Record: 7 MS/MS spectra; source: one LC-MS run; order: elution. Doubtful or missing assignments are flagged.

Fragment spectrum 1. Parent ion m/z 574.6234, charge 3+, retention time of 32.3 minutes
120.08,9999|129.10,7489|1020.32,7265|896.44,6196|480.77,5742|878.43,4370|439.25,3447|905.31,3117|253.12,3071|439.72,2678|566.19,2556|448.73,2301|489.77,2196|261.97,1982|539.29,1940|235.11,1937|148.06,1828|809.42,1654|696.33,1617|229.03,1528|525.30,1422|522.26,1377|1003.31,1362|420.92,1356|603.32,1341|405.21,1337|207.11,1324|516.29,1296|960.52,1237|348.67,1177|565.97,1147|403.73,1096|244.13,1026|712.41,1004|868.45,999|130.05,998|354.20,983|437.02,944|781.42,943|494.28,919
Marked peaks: 539.29 -> b_5, 603.32 -> b_11++, 120.08 -> b_2-H2O++, 522.26 -> b_5-NH3
Rank 1: KQQGPGRDPLQQDGTP
Estimated confidence: 60%
Alternative assignments: none
Observed mass: 1720.848 Da

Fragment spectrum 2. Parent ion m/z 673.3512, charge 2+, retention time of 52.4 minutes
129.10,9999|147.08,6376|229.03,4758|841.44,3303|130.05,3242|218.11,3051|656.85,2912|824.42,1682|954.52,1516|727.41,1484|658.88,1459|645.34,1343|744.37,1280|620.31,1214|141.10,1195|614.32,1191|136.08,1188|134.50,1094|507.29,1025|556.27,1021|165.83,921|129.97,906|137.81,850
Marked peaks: 147.08 -> y_1, 218.11 -> y_2, 614.32 -> b_5, 841.44 -> b_7, 954.52 -> b_8, 130.05 -> y_1-NH3, 824.42 -> b_7-NH3
Rank 1: KNLEELNISSAQ
Estimated confidence: 90%
Alternative assignments: none
Modifications: none
Theoretical neutral mass: 1344.6885 Da
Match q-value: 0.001
Protein match: Small ribosomal subunit protein uS17m (MRPS17, Q9Y2R5)
Residues: 119-130
Observed mass: 1344.688 Da

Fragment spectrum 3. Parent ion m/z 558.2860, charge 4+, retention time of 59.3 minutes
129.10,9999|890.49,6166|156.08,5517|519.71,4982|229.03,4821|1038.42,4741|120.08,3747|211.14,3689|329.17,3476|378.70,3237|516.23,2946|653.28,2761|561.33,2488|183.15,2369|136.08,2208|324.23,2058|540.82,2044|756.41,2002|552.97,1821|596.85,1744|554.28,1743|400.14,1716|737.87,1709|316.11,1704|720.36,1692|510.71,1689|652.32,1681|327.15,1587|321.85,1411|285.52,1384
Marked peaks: 156.08 -> y_1, 316.11 -> y_2, 516.23 -> y_4, 653.28 -> y_5, 327.15 -> y_5++, 1038.42 -> y_8, 519.71 -> y_8++, 737.87 -> y_12++, 756.41 -> b_6, 378.70 -> b_6++, 596.85 -> b_10++, 510.71 -> y_8-H2O++, 183.15 -> internal PL-CO, 211.14 -> internal PL, 324.23 -> internal PLI, 120.08 -> F immonium
Rank 1: KELFTHPLILPC[Carbamidomethyl]QHSIC[Carbamidomethyl]H
Estimated confidence: 90%
Alternative assignments: none
Modifications: carbamidomethylation on C12 and carbamidomethylation on C17
Theoretical neutral mass: 2229.1187 Da
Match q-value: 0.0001
Protein match: E3 ubiquitin-protein ligase TRIM36 (TRIM36, Q9NQ86)
Residues: 37-54
Observed mass: 2229.115 Da

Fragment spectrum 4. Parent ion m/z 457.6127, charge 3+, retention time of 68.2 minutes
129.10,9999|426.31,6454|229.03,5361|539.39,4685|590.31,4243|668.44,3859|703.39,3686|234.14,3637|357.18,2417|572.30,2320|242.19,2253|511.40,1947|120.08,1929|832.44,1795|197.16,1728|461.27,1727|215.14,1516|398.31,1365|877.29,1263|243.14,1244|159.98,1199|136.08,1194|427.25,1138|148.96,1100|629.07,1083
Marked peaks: 234.14 -> y_2, 461.27 -> y_4, 590.31 -> y_5, 703.39 -> y_6, 832.44 -> y_7, 242.19 -> b_2, 426.31 -> b_4, 539.39 -> b_5, 668.44 -> b_6, 572.30 -> y_5-H2O, 398.31 -> a_4, 511.40 -> a_5, 215.14 -> internal IE-CO, 243.14 -> internal IE, 357.18 -> internal LEN
Rank 1: KILAIELENLKS
Estimated confidence: 99%
Alternative assignments: none
Modifications: none
Theoretical neutral mass: 1369.8181 Da
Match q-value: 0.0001
Protein match: Shootin-1 (SHTN1, A0MZ66)
Residues: 159-170
Observed mass: 1369.816 Da

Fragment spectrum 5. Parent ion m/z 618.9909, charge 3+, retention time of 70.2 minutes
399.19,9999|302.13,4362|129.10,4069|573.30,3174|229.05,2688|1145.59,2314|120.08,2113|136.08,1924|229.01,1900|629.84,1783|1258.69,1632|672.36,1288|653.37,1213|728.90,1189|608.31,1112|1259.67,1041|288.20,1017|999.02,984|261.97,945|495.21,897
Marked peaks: 302.13 -> y_3, 399.19 -> y_4, 653.37 -> b_6, 1145.59 -> b_10, 573.30 -> b_10++, 1258.69 -> b_11, 629.84 -> b_11++, 728.90 -> b_13++, 136.08 -> Y immonium
Rank 1: KRDPGVITYDLPTPPGE
Estimated confidence: 90%
Alternative assignments: none
Modifications: none
Theoretical neutral mass: 1853.9523 Da
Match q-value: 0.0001
Protein match: Valine--tRNA ligase (VARS1, P26640)
Residues: 272-288
Observed mass: 1853.951 Da

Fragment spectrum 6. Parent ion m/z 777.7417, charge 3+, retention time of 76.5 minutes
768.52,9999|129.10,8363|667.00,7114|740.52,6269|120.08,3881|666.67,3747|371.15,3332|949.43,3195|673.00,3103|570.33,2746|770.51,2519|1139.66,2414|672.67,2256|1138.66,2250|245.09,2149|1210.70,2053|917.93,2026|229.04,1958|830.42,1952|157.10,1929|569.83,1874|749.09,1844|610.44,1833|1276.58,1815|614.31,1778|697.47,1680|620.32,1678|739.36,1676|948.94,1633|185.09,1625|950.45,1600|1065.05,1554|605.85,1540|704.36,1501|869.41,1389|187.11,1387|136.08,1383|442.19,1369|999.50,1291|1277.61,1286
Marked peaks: 830.42 -> b_14++, 1065.05 -> b_19++, 999.50 -> b_18-H2O++
Rank 1: KDGNVLLHEM[Oxidation]QIQHPTASLIA
Estimated confidence: 60%
Alternative assignments: none
Observed mass: 2330.203 Da
Probably mixed in: KRVIISAPSADAPM[Oxidation]FVMGVNHEKYDNSL, charge 4, m/z 777.14; its peaks: 610.44 -> b_5, 697.47 -> b_6, 739.36 -> y_6, 1138.66 -> b_11

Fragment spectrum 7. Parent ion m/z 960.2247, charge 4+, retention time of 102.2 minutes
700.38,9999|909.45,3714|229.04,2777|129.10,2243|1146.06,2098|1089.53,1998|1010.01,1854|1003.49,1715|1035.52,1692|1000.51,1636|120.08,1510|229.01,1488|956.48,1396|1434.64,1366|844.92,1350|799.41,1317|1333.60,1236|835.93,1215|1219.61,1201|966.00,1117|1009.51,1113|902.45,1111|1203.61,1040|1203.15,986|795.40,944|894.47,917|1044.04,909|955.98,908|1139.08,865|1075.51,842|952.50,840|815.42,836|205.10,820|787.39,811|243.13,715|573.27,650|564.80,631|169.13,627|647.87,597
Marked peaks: 205.10 -> y_1, 700.38 -> y_5, 815.42 -> y_6, 902.45 -> y_7, 1003.49 -> y_8, 1333.60 -> y_11, 1434.64 -> y_12, 1075.51 -> y_18++, 795.40 -> b_14++, 844.92 -> b_15++, 909.45 -> b_16++, 966.00 -> b_17++, 1009.51 -> b_18++, 1089.53 -> b_19++, 1146.06 -> b_20++, 835.93 -> b_15-H2O++, 1000.51 -> b_18-H2O++, 955.98 -> prec-NH3++++, 243.13 -> internal EL, 120.08 -> F immonium, 1010.01 -> b_18++ M+1
Rank 1: KSSNRTPVVQEFESVELSC[Carbamidomethyl]IITDSQTSDPRIEW
Estimated confidence: 90%
Alternative assignments: none
Modifications: carbamidomethylation on C19
Theoretical neutral mass: 3836.8527 Da
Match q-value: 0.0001
Protein match: Junctional adhesion molecule C (JAM3, Q9BX67)
Residues: 35-67
Observed mass: 3836.870 Da

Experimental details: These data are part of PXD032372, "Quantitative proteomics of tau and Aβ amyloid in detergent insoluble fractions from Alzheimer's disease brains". In terms of species, the sample is from Homo sapiens. Sample conditions: material: frontal cortex; clinical group: Alzheimer's disease. The protein sample was treated with Lys-N for digestion. Instrument = Orbitrap Eclipse; fragmentation = HCD.